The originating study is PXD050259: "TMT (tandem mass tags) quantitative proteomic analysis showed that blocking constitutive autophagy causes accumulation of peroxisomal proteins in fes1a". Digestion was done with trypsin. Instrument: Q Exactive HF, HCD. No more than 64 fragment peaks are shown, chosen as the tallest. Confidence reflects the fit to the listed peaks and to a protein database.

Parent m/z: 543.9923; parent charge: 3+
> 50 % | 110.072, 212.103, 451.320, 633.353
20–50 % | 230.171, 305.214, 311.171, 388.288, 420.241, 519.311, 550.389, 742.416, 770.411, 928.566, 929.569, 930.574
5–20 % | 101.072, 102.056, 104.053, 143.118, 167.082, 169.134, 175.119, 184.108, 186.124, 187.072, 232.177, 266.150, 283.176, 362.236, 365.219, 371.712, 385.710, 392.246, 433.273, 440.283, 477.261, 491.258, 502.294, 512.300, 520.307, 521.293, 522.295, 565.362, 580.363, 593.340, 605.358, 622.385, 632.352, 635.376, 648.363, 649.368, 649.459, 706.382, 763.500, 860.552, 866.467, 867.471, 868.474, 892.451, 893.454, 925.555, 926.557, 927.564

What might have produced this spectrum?
  (tmtpro)-DVNHPNVVK(tmtpro)	near certain, 99%

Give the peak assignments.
{"imm(H)": 110.072, "int. PN-CO": 184.108, "int. PN": 212.103, "tag ion": 305.214, "int. PNV": 311.171, "b4^2+": 385.710, "a1": 392.246, "b1": 420.241, "y1": 451.320, "b6^2+": 491.258, "b2": 519.311, "y2": 550.389, "a3": 605.358, "b3": 633.353, "y3": 649.459, "a4": 742.416, "y4": 763.500, "b4": 770.411, "y5": 860.552, "b5": 867.471}

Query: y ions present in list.
y1, y2, y3, y4 and y5.